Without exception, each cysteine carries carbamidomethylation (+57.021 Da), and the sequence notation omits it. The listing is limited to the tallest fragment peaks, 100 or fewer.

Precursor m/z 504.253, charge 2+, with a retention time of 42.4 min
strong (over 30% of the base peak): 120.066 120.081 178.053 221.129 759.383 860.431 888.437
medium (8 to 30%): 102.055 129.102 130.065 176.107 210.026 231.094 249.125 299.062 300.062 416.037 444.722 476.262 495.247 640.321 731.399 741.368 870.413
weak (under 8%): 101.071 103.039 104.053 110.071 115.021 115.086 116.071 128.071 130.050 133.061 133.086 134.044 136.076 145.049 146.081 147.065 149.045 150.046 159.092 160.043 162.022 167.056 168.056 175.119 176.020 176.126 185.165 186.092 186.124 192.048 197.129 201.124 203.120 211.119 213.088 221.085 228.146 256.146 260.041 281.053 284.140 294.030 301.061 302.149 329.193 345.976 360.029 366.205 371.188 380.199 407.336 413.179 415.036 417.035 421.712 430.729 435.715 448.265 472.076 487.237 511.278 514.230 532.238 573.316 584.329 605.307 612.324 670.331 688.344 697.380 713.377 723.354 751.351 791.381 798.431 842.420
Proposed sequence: FTARPWET [0.99]
Share of listed intensity explained: 65% | Bonds covered: 7 of 7 | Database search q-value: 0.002 | Source protein: NADH-ubiquinone oxidoreductase 75 kDa subunit, mitochondrial (NDUFS1, P28331) | Location: 238-245 | Protein's organism: Homo sapiens | Neutral mass: 1006.491 Da | Residues the ladder does not order: none
Annotated peaks: 102.055 y1-H2O | 120.066 y1 | 120.081 immonium F | 159.092 immonium W | 221.129 a2 | 228.146 internal-AR | 231.094 y2-H2O | 249.125 b2 | 256.146 internal-PW-CO | 284.140 internal-PW | 302.149 b3-H2O | 329.193 internal-TAR | 380.199 b6^2+ | 421.712 y7-H2O^2+ | 435.715 b7-H2O^2+ | 444.722 b7^2+ | 448.265 a4 | 476.262 b4 | 495.247 precursor-H2O^2+ | 511.278 internal-ARPW | 514.230 y4-H2O | 532.238 y4 | 573.316 b5 | 670.331 y5-H2O | 688.344 y5 | 731.399 a6 | 741.368 y6-H2O | 759.383 b6 | 842.420 y7-H2O | 860.431 y7 | 870.413 b7-H2O | 888.437 b7

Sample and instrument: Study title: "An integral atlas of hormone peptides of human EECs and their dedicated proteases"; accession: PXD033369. Organism of origin: Homo sapiens. Sample conditions: genotype: wild type. Protease: none. The data come from Orbitrap Exploris 480.